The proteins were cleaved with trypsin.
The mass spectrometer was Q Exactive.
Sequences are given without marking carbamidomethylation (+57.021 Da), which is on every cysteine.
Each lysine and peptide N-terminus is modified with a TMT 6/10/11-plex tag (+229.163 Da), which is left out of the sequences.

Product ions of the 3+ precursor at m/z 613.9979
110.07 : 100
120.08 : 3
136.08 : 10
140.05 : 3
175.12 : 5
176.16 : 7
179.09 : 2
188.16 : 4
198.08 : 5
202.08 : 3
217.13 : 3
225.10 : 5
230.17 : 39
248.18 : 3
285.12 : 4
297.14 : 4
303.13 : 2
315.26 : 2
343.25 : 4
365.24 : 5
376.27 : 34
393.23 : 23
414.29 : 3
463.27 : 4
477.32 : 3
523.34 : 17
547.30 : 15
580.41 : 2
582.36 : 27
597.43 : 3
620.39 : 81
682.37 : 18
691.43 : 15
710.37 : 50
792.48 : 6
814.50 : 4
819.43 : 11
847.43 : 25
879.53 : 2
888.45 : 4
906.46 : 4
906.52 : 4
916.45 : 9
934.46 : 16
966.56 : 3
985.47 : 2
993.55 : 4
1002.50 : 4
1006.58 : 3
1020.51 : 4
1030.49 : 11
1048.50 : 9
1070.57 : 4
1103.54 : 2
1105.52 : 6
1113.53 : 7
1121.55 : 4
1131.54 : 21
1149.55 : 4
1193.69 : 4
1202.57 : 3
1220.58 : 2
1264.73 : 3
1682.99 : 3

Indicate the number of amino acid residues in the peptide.
Number of residues: 12.

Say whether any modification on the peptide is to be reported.
Nope.

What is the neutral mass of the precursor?
That works out to 1838.972 Da: (m/z − 1.00728) × 3.

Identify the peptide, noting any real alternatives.
YPGYHSNTAPFK - 0.99

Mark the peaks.
376.27 y1 | 523.34 y2 | 620.39 y3 | 691.43 y4 | 792.48 y5 | 906.52 y6 | 993.55 y7 | 393.23 b1 | 547.30 b3 | 710.37 b4 | 847.43 b5 | 934.46 b6 | 1048.50 b7 | 1149.55 b8 | 1220.58 b9 | 916.45 b6-H2O | 1030.49 b7-H2O | 1131.54 b8-H2O | 1202.57 b9-H2O | 365.24 a1 | 682.37 a4 | 819.43 a5 | 906.46 a6 | 1020.51 a7 | 1121.55 a8 | 202.08 SN internal | 225.10 HS internal | 285.12 SNT-H2O internal | 303.13 SNT internal | 110.07 imm H | 120.08 imm F | 136.08 imm Y | 230.17 tag ion

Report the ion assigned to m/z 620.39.
m/z 620.39 is identified as y3, representing the last 3 residues (PFK), charge 1+.

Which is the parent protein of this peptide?
Anoctamin (NEMVEDRAFT_v1g30994, A7RKU8), residues 683 to 694.

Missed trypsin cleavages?
Count: 0.

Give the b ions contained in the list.
b1, b3, b4, b5, b6, b7, b8 and b9.